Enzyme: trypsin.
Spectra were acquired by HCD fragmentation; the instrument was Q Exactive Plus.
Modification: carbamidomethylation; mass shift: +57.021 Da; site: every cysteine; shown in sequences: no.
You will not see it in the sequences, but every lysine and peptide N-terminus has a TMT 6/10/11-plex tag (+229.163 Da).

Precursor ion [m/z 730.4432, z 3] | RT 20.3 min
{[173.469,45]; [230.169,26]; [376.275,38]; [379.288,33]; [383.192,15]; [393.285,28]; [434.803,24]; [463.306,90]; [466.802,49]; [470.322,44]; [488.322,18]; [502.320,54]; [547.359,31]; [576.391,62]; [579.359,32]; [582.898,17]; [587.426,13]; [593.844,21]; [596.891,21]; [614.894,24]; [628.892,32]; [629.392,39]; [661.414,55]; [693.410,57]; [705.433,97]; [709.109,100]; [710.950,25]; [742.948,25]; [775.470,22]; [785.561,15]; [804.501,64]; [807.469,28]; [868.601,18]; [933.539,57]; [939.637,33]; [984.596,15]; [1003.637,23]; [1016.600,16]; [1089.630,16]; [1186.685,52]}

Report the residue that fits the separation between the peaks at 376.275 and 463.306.
A gap of 87.031 fits serine (S), residue mass 87.032.

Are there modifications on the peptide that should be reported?
Yes. Modification list: oxidation on M4.

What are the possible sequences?
KVVM(ox)APGVEVEISK - 99%

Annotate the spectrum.
y1: 376.275
y2: 463.306
y3: 576.391
y4: 705.433
y5: 804.501
y6: 933.539
y8: 1089.630
y9: 1186.685
y9²⁺: 593.844
b1: 587.426
b3: 785.561
b3²⁺: 393.285
b4²⁺: 466.802
b5: 1003.637
b5²⁺: 502.320
b7²⁺: 579.359
b8²⁺: 628.892
b9²⁺: 693.410
b10²⁺: 742.948
b11²⁺: 807.469
b4-CH4SO: 868.601
b5-CH4SO: 939.637
precursor-CH4SO³⁺: 709.109
internal-PGVE: 383.192
whole tag: 230.169
b8²⁺ M+1: 629.392

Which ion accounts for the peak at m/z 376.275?
m/z: 376.275 | Ion: y1 | Description: the last residue (K), charge 1+

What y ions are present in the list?
y1, y2, y3, y4, y5, y6, y8 and y9.